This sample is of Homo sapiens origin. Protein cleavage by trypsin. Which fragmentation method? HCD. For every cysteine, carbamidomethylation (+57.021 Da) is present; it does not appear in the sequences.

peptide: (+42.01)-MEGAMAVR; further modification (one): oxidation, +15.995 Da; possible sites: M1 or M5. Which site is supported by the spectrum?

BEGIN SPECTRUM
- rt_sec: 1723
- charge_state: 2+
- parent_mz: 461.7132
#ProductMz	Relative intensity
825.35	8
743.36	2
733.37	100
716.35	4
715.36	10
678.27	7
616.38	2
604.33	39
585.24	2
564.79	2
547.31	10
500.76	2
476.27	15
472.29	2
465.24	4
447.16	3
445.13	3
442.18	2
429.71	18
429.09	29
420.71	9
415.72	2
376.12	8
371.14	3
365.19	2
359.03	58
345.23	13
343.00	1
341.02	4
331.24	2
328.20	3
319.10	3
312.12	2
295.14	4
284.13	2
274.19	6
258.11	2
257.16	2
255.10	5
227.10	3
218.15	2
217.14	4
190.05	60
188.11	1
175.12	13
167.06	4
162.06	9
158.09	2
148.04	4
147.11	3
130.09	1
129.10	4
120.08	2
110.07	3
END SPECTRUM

ion(s): b1 at 190.05, y6 at 604.33 and y7 at 733.37 | fits: M1 | does not fit: M5. The modification sits at M1, so the peptide is (+42.01)-M(+15.99)EGAMAVR.

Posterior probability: 0.99
Fragment ions: 158.09 (y1-NH3), 162.06 (a1), 175.12 (y1), 190.05 (b1), 255.10 (b2-CH4SO), 257.16 (y2-NH3), 258.11 (int. EGA), 274.19 (y2), 312.12 (b3-CH4SO), 319.10 (b2), 328.20 (y3-NH3), 345.23 (y3), 376.12 (b3), 429.71 (parent-CH4SO++), 447.16 (b4), 476.27 (y4), 547.31 (y5), 585.24 (b6-CH4SO), 604.33 (y6), 715.36 (y7-H2O), 733.37 (y7)